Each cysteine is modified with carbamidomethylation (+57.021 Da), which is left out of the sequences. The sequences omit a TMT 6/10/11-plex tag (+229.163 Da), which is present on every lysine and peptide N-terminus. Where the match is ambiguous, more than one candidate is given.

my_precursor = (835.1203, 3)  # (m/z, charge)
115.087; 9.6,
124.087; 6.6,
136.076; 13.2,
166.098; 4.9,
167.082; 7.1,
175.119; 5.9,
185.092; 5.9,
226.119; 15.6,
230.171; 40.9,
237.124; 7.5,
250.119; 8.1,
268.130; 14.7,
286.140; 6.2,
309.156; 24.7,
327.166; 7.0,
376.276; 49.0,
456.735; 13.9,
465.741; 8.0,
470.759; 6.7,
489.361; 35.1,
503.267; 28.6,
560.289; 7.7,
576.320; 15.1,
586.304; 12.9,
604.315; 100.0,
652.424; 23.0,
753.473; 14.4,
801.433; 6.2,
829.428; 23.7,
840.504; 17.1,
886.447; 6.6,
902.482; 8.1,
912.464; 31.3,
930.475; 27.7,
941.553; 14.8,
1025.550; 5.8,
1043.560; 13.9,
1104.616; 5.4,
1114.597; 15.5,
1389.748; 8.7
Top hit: GSETPQTIAPSTYTSTYLK (high)
Modified residues: only the fixed ones; Molecular formula: C106[13C]8H181N23[15N]2O37; Theoretical neutral mass: 2502.3259 Da; Share of listed intensity explained: 87%; Cleavages seen: 13 of 18; Order not fixed by the main ion series: G1-E3, P5-Q6, P10-T12
Explained peaks: 604.315 (b4); 376.276 (y1); 230.171 (cleaved tag); 489.361 (y2); 912.464 (b7-18); 503.267 (b3); 930.475 (b7); 309.156 (internal TPQ-18); 829.428 (b6); 652.424 (y3); 840.504 (y5); 226.119 (internal PQ); 1114.597 (b9); 576.320 (a4); 941.553 (y6); 268.130 (internal PST-18); 753.473 (y4); 1043.560 (b8); 136.076 (immonium Y); 586.304 (b4-18); 1389.748 (y10); 902.482 (a7); 167.082 (internal PS-18); 327.166 (internal TPQ); 801.433 (a6); 286.140 (internal PST); 185.092 (internal PS); 1025.550 (b8-18); 1104.616 (y7)

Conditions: This one is from Mus musculus. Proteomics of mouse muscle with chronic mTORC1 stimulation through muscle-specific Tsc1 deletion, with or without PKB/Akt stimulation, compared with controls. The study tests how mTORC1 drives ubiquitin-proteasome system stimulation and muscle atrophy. The sample: material: skeletal muscle. Proteins were proteolysed with trypsin. The instrument was Q Exactive HF.